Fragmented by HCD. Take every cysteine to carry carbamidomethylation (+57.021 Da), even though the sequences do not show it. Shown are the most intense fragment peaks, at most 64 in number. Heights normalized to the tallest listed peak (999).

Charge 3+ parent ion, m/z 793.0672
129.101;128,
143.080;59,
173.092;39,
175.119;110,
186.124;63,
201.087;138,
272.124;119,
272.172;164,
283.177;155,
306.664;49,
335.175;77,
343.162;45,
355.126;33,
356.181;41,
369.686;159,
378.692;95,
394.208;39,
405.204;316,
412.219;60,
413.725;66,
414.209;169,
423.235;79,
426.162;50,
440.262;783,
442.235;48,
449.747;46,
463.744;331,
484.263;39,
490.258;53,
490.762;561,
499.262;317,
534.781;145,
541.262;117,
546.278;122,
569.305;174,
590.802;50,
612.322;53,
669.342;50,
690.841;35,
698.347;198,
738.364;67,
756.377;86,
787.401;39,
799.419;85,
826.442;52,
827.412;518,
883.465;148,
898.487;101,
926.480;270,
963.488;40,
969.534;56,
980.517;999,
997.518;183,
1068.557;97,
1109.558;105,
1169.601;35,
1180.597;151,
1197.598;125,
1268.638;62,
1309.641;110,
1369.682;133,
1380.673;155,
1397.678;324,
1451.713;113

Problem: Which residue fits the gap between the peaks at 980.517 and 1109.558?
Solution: The peaks are 129.041 apart, matching glutamate (E) with residue mass 129.043.

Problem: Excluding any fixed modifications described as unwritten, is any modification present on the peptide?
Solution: No modifications to list.

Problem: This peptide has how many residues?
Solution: 25 residues in total.

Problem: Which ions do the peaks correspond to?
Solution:
175.119  y1+ +R
440.262  y4+ +PPA
569.305  y5+ +E
698.347  y6+ +E
826.442  y7+ +K
413.725  y7++
883.465  y8+ +G
442.235  y8++
980.517  y9+ +P
490.762  y9++
1109.558  y10+ +E
1180.597  y11+ +A
590.802  y11++
1309.641  y12+ +E
1380.673  y13+ +A
690.841  y13++
1451.713  y14+ +A
484.263  b6+
612.322  b7+ +Q
306.664  b7++
669.342  b8+ +G
335.175  b8++
756.377  b9+ +S
378.692  b9++
827.412  b10+ +A
414.209  b10++
926.480  b11+ +V
463.744  b11++
997.518  b12+ +A
499.262  b12++
1068.557  b13+ +A
534.781  b13++
1197.598  b14+ +E
1268.638  b15+ +A
1397.678  b16+ +E
423.235  y4-NH3+
963.488  y9-NH3+
546.278  y10-H2O++
738.364  b9-H2O+
369.686  b9-H2O++
405.204  b10-H2O++
490.258  b12-H2O++
799.419  a10+
898.487  a11+
1169.601  a14+
1369.682  a16+
143.080  int AA
173.092  int AE-CO
186.124  int GK
201.087  int AE
272.124  int AAE
283.177  int PGK
343.162  int AAEA
412.219  int EPGK
541.262  int PGKEE

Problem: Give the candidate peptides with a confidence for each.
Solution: RAAAGGQGSAVAAEAEPGKEEPPAR 0.99

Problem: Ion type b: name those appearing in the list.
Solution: b6, b7, b8, b9, b10, b11, b12, b13, b14, b15 and b16.

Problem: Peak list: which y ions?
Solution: y1, y4, y5, y6, y7, y8, y9, y10, y11, y12, y13 and y14.